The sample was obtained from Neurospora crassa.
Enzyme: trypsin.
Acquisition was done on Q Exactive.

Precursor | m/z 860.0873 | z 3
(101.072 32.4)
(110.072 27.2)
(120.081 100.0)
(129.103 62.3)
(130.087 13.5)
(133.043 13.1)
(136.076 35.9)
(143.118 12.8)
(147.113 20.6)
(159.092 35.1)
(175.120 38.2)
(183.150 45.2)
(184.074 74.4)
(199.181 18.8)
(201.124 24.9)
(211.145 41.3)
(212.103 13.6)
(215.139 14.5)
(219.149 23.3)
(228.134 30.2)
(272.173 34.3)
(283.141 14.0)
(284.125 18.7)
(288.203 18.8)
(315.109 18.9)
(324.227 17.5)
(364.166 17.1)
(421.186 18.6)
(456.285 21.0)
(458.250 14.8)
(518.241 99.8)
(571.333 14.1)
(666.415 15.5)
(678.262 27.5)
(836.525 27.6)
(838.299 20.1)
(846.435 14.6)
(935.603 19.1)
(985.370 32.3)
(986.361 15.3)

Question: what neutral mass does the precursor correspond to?
(m/z − 1.00728) × 3 = 2577.240 Da.

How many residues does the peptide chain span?
Residue count: 23.

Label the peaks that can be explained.
147.113: y1
364.166: y3
421.186: y4
518.241: y5
678.262: y6
838.299: y7
985.370: y8
456.285: b4
666.415: b6
836.525: b8
935.603: b9
129.103: y1-H2O
130.087: y1-NH3
211.145: b2-NH3
228.134: int. VQ
324.227: int. IPI
101.072: immonium Q
120.081: immonium F
133.043: immonium C(cam)

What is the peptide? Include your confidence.
KVDIPILGVVQNMSVFC[Carbamidomethyl]C[Carbamidomethyl]PGC[Carbamidomethyl]GK
Confidence: very likely, 90%

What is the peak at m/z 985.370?
The identity of the m/z 985.370 peak is y8: the last 8 residues (FCCPGCGK), charge 1+.

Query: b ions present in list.
b4, b6, b8 and b9.